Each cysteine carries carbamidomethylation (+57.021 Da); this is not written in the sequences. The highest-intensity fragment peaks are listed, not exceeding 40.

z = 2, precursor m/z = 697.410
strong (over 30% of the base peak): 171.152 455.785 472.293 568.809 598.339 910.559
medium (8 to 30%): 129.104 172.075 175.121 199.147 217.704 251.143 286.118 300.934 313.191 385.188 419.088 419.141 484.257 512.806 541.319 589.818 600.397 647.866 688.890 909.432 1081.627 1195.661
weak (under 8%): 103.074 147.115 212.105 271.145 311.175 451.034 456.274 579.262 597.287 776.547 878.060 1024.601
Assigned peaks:
m/z 910.559: y8
m/z 472.293: y4
m/z 598.339: y11^2
m/z 455.785: y8^2
m/z 171.152: a2
m/z 600.397: y5
m/z 199.147: b2
m/z 688.890: prec-NH3^2
m/z 647.866: y12^2
m/z 1195.661: y11
m/z 286.118: internal NGN
m/z 1081.627: y10
m/z 589.818: y11-NH3^2
m/z 484.257: b5
m/z 175.121: y1
m/z 385.188: internal VNGN
m/z 313.191: b3
m/z 541.319: y10^2
m/z 172.075: internal NG
m/z 512.806: y9^2
m/z 311.175: internal PNV
m/z 212.105: internal NP
m/z 271.145: internal VNG
m/z 1024.601: y9
Proposed peptide: VVNGNPNVKPVTR
Certainty: confident, 99%
Lower-ranked matches: none
Elemental formula: C60H104N20O18; Calculated mass: 1392.7837 Da; Matched intensity: 73%; Protein match: Catabolite control protein A (ccpA, A0A1D2KYW2); Location: 22-34; Measured neutral mass: 1392.805 Da

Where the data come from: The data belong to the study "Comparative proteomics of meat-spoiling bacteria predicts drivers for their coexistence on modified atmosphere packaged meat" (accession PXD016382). Conditions of this sample: material: bacterial cells; medium: meat simulation medium; time: exponential growth phase. Proteolysis: trypsin. These are HCD spectra acquired on Q Exactive HF-X.